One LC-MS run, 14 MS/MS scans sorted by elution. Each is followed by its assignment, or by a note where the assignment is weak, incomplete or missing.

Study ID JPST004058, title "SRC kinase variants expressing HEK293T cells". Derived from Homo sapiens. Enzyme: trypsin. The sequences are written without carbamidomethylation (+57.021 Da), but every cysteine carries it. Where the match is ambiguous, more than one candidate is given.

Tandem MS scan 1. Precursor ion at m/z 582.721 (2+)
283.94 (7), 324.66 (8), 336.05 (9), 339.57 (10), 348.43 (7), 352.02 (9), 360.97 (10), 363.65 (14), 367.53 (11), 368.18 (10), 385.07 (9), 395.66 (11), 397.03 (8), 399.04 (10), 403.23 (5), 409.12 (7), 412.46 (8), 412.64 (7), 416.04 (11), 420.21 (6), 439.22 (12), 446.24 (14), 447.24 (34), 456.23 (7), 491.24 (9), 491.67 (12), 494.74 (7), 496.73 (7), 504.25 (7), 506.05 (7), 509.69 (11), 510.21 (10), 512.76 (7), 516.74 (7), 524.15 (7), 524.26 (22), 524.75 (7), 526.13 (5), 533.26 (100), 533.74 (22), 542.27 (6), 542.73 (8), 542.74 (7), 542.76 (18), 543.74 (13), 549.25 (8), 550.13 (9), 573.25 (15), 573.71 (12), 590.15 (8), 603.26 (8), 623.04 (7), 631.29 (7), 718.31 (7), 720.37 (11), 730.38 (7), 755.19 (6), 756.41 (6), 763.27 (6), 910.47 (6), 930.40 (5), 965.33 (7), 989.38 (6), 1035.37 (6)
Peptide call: S[Phospho]KSS[Phospho]DPDLR
Reliability: 30%
Alternative assignments: SKS[Phospho]S[Phospho]DPDLR 30%; S[Phospho]KS[Phospho]SDPDLR 25%
Interpreted peaks, assuming the first: {"y3": 403.23, "b4": 550.13, "parent-H2O^2": 573.71}

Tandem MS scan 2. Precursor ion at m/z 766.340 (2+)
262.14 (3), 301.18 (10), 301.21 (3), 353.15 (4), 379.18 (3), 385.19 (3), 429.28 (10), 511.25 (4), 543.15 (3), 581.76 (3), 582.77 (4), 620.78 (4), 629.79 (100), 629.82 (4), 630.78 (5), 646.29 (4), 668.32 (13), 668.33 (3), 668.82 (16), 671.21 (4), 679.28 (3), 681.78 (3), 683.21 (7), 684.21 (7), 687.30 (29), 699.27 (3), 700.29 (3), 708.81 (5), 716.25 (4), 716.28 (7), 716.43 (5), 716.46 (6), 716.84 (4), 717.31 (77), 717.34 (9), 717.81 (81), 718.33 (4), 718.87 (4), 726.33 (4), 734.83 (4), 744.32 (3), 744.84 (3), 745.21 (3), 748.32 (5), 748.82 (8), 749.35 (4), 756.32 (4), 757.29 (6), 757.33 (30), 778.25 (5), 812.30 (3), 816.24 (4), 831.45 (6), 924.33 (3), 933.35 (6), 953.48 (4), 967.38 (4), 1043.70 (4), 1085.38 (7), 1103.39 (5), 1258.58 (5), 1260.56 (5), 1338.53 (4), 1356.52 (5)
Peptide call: GTDPSY[Phospho]DSSLKPGK
Reliability: 90%
Interpreted peaks: {"y3": 301.18, "y4": 429.28, "y7": 716.43, "y8": 831.45, "y11": 1258.58, "y11^2": 629.79, "y12^2": 687.30, "b7": 816.24, "b10": 1103.39, "y11-H2O^2": 620.78, "b4-H2O": 353.15, "b6-H2O": 683.21, "b10-H2O": 1085.38, "parent-H2O^2": 757.33, "internal DPSY[Phospho]": 543.15}

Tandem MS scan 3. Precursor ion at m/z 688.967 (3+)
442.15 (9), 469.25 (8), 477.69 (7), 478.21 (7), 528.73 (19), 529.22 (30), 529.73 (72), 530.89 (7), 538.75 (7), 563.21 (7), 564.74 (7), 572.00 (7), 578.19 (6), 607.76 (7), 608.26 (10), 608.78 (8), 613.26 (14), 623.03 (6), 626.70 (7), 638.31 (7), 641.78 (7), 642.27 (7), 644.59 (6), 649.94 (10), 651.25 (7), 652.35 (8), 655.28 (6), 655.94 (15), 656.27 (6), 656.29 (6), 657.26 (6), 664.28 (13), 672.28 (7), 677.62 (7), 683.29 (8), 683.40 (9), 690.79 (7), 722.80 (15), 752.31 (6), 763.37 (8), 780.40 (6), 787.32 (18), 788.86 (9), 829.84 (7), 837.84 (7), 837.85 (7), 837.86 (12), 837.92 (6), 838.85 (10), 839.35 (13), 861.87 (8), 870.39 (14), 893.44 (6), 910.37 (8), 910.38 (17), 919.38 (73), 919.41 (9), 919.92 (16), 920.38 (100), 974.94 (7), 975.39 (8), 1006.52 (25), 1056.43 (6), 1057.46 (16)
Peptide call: VQYTETEPYHNY[Phospho]RER
Reliability: 70%
Alternative assignments: VQYTETEPY[Phospho]HNYRER 25%
Interpreted peaks, assuming the first: {"y6^2": 477.69, "y8^2": 607.76, "y9^2": 672.28, "y10^2": 722.80, "y11^2": 787.32, "y12^2": 837.85, "y13^2": 919.38, "y13^3": 613.26, "y14^3": 655.94, "y13-H2O^2": 910.38, "parent-NH3^3": 683.29, "y8^2 13C": 608.26}

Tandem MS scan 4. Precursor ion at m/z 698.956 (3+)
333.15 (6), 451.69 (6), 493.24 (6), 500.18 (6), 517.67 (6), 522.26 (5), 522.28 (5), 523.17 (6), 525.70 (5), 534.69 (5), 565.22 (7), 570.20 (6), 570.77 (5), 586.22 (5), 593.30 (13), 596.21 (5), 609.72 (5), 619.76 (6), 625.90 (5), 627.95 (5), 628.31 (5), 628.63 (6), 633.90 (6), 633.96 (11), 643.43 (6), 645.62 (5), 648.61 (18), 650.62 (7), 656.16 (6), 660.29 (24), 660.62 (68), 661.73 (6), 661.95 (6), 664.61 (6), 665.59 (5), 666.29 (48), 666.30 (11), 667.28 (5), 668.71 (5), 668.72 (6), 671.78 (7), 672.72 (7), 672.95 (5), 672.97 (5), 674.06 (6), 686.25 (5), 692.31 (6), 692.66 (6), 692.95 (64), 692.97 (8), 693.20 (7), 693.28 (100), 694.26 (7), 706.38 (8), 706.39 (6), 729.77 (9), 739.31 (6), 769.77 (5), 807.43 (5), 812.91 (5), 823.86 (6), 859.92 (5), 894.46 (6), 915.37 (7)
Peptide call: QHCRT[Phospho]PSSS[Phospho]STLAYSPR
Reliability: 25%
Alternative assignments: QHCRT[Phospho]PSS[Phospho]SSTLAYSPR 25%; QHCRT[Phospho]PS[Phospho]SSSTLAYSPR 15%; QHCRTPSS[Phospho]S[Phospho]STLAYSPR 5%
Interpreted peaks, assuming the first: {"y4": 522.26, "y5": 593.30, "y6": 706.39, "y7": 807.43, "y8": 894.46, "y15^2": 915.37, "b5-H3PO4^2": 333.15, "parent-H3PO4^3": 666.29, "parent-H2O^3": 692.95, "parent-NH3^3": 693.28}

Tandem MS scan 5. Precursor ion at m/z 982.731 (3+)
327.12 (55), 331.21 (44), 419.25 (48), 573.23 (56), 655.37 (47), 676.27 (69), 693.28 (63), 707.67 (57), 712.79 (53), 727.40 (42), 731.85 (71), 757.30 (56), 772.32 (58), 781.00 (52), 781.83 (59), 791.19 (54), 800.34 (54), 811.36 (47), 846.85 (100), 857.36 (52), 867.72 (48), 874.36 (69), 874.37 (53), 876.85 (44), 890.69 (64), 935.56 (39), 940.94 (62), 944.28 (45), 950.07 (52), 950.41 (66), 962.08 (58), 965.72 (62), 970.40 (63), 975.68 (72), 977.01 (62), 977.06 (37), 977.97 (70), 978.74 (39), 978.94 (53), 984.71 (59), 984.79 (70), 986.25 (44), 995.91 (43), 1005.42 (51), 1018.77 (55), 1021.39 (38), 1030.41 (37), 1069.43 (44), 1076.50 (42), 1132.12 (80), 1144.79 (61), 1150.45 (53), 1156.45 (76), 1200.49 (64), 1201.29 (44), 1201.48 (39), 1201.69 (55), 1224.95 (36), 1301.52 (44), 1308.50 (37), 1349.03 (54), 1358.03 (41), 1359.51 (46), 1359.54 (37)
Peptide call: ENTMAENEAGKEEQEGMEES[Phospho]PQSVGR
Reliability: 90%
Interpreted peaks: {"y3": 331.21, "y12^2": 693.28, "y13^2": 757.30, "y21^2": 1200.49, "y23^2": 1301.52, "b6": 676.27, "b16^2": 874.36, "b23^2": 1308.50, "b24^2": 1358.03, "y17-NH3^2": 970.40, "y18-H2O^2": 1005.42, "b3-H2O": 327.12, "b14-H2O^2": 772.32, "b18-NH3^2": 995.91, "b24-H2O^2": 1349.03, "parent-H3PO4^3": 950.07, "parent-NH3^3": 977.06}

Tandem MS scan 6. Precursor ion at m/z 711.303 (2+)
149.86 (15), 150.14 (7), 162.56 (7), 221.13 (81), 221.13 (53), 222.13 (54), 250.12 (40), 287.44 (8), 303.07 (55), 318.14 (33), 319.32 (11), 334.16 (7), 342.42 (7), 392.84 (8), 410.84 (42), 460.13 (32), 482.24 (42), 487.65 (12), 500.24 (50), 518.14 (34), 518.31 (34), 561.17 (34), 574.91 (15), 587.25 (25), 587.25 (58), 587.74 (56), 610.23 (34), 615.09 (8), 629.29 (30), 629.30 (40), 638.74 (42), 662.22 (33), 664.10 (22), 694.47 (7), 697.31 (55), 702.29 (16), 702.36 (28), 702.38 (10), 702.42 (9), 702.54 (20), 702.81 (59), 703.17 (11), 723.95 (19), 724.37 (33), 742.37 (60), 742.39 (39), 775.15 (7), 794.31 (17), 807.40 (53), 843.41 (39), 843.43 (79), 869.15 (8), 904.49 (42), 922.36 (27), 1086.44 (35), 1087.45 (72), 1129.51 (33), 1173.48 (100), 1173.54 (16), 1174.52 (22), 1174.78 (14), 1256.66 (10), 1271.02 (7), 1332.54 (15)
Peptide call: TFSY[Phospho]TLEDHTK
Reliability: 99%
Interpreted peaks: {"y4": 500.24, "y5": 629.29, "y6": 742.37, "y7": 843.43, "y8": 1086.44, "y9": 1173.48, "y9^2": 587.25, "b7": 922.36, "b9^2": 587.74, "y4-H2O": 482.24, "y6-H2O": 724.37, "b3-H2O": 318.14, "b4-H2O": 561.17, "b5-H2O": 662.22, "a2": 221.13, "parent-H2O^2": 702.29}

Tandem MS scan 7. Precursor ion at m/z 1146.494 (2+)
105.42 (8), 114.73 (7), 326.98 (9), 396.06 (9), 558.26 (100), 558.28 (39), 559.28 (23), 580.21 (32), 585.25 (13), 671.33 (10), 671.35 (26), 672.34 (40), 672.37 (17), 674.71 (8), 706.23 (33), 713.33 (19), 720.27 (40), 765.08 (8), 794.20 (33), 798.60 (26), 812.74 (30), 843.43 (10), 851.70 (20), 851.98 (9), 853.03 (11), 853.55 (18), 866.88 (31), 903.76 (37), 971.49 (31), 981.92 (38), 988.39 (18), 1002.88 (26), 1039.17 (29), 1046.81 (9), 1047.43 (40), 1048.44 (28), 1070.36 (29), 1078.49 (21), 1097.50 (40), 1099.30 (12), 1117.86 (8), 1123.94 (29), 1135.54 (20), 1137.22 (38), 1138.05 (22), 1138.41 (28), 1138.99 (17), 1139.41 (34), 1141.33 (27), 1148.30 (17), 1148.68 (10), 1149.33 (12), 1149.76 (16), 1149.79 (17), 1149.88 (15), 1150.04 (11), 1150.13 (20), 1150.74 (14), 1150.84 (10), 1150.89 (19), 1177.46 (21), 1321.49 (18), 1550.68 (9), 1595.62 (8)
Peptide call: TPQQEETTYY[Phospho]QTALPGNDR
Reliability: 35%
Alternative assignments: TPQQEETTY[Phospho]YQTALPGNDR 35%; T[Phospho]PQQEETTYYQTALPGNDR 10%; TPQQEETT[Phospho]YYQTALPGNDR 5%
Interpreted peaks, assuming the first: {"y5": 558.26, "y6": 671.35, "y8": 843.43, "y9": 971.49, "y17^2": 1047.43, "b10": 1321.49, "parent-H3PO4^2": 1097.50}

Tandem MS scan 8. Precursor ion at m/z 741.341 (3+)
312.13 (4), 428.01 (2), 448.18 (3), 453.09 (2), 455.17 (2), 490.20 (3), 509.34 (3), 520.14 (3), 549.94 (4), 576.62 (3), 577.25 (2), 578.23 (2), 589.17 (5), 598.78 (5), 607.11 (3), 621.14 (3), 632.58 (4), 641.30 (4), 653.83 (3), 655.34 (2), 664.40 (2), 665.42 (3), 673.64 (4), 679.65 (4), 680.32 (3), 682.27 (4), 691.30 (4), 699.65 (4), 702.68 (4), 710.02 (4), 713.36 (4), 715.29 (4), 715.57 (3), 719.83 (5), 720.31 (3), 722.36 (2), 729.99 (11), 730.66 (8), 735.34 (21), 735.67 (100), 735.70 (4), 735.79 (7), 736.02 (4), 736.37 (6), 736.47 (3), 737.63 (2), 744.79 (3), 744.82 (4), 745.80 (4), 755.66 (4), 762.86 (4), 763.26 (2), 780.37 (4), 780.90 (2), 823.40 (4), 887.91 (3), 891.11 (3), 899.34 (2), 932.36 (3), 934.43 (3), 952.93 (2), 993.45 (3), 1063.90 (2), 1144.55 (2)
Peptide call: QGDFESDHSGY[Phospho]VRPVPVPR
Reliability: 85%
Interpreted peaks: {"y6": 664.40, "y11^2": 653.83, "y12^2": 722.36, "y14^2": 823.40, "y15^2": 887.91, "y16^3": 641.30, "b4": 448.18, "y12-H2O^2": 713.36, "y16-NH3^2": 952.93, "parent-H2O^3": 735.34, "parent-NH3^3": 735.67}

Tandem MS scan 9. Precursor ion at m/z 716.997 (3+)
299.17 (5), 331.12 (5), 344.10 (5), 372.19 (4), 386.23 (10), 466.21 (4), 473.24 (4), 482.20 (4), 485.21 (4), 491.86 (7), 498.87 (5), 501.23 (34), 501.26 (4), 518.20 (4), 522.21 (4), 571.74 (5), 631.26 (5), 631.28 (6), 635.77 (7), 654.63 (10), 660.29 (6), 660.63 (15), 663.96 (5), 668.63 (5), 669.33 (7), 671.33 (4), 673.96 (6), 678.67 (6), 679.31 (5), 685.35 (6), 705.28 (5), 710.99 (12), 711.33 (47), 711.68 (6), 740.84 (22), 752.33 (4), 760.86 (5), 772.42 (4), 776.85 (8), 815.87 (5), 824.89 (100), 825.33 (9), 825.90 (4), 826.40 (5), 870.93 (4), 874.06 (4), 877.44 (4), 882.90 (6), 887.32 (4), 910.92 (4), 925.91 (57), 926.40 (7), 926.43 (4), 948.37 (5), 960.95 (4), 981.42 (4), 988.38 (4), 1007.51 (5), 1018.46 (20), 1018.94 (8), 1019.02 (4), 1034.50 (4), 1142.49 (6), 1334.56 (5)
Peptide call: LGQSDPAPLQHQMDIY[Phospho]QK
Reliability: 90%
Interpreted peaks: {"y3": 518.20, "y4": 631.28, "y8": 1142.49, "y8^2": 571.74, "y9^2": 635.77, "y11^2": 740.84, "y13^2": 824.89, "y15^2": 925.91, "y16^3": 660.29, "y17^2": 1018.46, "b3": 299.17, "b5": 501.23, "b7": 669.33, "b10": 1007.51, "y7-NH3": 988.38, "y13-H2O^2": 815.87, "y16-NH3^2": 981.42, "a5": 473.24, "parent-H2O^3": 710.99, "parent-NH3^3": 711.33}

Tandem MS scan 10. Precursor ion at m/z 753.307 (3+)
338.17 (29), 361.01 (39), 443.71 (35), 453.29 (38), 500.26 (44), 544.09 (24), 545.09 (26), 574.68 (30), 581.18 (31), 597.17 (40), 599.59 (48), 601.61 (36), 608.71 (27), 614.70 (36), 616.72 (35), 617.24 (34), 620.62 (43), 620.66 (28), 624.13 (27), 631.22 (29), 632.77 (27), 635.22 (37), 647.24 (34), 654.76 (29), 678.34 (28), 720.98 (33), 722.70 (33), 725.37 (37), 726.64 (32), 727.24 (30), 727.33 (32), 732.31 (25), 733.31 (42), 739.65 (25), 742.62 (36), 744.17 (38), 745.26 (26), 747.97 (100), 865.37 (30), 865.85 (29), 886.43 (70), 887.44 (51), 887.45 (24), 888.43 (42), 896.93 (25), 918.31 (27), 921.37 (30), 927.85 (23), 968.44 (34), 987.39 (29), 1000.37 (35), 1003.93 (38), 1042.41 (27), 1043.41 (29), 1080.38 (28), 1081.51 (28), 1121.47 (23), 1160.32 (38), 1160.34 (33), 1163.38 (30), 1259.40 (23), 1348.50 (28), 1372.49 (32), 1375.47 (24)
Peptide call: REDESY[Phospho]GY[Phospho]VLPNHM[Oxidation]MLK
Reliability: 85%
Interpreted peaks: {"y5^2": 338.17, "y7": 886.43, "y8^2": 500.26, "b8": 1160.34, "b9": 1259.40, "b10": 1372.49, "y16-H2O^2": 1042.41}

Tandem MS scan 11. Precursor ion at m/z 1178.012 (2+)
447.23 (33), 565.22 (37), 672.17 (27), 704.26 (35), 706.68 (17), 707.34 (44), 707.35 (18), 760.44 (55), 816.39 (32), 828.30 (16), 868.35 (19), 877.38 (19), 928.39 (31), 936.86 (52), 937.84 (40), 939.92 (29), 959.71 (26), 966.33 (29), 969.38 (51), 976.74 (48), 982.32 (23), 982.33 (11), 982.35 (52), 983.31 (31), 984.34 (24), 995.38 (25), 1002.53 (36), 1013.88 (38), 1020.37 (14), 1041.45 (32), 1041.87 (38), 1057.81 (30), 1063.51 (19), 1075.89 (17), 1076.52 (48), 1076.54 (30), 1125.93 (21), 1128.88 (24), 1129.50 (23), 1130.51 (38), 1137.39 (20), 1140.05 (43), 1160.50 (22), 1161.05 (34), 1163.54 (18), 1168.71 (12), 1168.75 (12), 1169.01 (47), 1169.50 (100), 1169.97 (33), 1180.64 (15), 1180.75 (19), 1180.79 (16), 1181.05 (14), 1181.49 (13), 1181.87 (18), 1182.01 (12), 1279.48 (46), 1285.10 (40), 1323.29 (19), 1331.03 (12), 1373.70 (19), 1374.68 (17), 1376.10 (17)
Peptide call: FQSDSSSY[Phospho]PTVDSNSLLGQSR
Reliability: 60%
Alternative assignments: FQSDSSS[Phospho]YPTVDSNSLLGQSR 15%; FQSDSS[Phospho]SYPTVDSNSLLGQSR 5%
Interpreted peaks, assuming the first: {"y4": 447.23, "y7": 760.44, "y10": 1076.54, "y13": 1373.70, "b5": 565.22, "b8": 982.32, "b11": 1279.48, "parent-H2O^2": 1169.01, "parent-NH3^2": 1169.50}

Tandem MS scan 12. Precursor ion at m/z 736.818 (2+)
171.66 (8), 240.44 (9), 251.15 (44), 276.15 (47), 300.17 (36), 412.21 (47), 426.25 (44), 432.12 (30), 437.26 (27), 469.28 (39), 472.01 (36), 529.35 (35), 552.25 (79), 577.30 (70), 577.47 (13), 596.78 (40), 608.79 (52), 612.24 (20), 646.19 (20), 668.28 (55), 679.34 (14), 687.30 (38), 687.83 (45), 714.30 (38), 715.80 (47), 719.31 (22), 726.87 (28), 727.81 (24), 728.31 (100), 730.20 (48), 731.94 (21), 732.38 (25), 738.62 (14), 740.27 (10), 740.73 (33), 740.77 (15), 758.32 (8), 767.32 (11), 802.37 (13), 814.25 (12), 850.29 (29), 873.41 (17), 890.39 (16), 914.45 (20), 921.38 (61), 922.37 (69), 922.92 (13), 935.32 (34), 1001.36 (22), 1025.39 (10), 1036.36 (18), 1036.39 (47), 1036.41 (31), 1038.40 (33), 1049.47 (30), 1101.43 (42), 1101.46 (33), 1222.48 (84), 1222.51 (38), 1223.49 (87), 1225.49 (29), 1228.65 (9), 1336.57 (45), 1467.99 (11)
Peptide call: HLWDY[Phospho]TFGPEK
Reliability: 99%
Interpreted peaks: {"y2": 276.15, "y5": 577.30, "y7": 921.38, "y8": 1036.41, "y9": 1222.48, "y10^2": 668.28, "b2": 251.15, "b4": 552.25, "y4-H2O": 412.21, "b7-H2O": 1025.39, "parent-H3PO4^2": 687.83, "parent-H2O^2": 727.81, "parent-NH3^2": 728.31, "internal WDY[Phospho]T": 646.19, "y9 13C": 1223.49}

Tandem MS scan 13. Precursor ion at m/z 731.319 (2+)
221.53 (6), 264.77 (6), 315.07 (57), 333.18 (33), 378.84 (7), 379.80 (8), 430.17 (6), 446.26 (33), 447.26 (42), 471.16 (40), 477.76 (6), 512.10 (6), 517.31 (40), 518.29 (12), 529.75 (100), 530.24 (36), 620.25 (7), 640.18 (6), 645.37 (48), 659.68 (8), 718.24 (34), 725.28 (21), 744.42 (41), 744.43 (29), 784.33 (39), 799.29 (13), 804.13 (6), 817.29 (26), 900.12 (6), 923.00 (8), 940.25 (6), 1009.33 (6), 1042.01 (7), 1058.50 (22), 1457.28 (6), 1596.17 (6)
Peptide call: [Gln->pyro-Glu]-QYEAY[Phospho]VQALEGK
Reliability: 90%
Interpreted peaks: {"y3": 333.18, "y4": 446.26, "y5": 517.31, "y7": 744.43, "y9": 1058.50, "y9^2": 529.75, "b6": 817.29, "b6-H2O": 799.29}

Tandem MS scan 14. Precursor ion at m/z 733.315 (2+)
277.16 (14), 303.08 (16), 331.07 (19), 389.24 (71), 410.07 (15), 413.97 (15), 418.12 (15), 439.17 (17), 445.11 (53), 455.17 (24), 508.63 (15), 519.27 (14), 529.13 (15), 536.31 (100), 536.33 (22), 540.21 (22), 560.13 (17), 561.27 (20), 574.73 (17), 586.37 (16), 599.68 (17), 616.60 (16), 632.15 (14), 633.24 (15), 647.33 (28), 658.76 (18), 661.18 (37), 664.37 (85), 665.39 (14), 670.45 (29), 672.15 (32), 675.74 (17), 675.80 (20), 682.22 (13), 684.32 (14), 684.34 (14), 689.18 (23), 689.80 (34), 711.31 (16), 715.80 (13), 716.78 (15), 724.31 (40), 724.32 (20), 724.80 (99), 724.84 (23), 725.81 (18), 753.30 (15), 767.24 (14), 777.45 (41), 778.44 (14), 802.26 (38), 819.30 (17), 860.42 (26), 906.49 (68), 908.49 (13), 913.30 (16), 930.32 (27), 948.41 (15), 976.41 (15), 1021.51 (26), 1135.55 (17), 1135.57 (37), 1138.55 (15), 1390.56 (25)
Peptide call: SY[Phospho]NDELQFLEK
Reliability: 99%
Interpreted peaks: {"y3": 389.24, "y4": 536.31, "y5": 664.37, "y6": 777.45, "y7": 906.49, "y8": 1021.51, "y9": 1135.57, "y10^2": 689.80, "b2": 331.07, "b3": 445.11, "b4": 560.13, "b5": 689.18, "b6": 802.26, "b7": 930.32, "y4-NH3": 519.27, "y5-NH3": 647.33, "b5-NH3": 672.15, "b7-NH3": 913.30, "a5": 661.18, "parent-H3PO4^2": 684.32, "parent-H2O^2": 724.31, "parent-NH3^2": 724.80}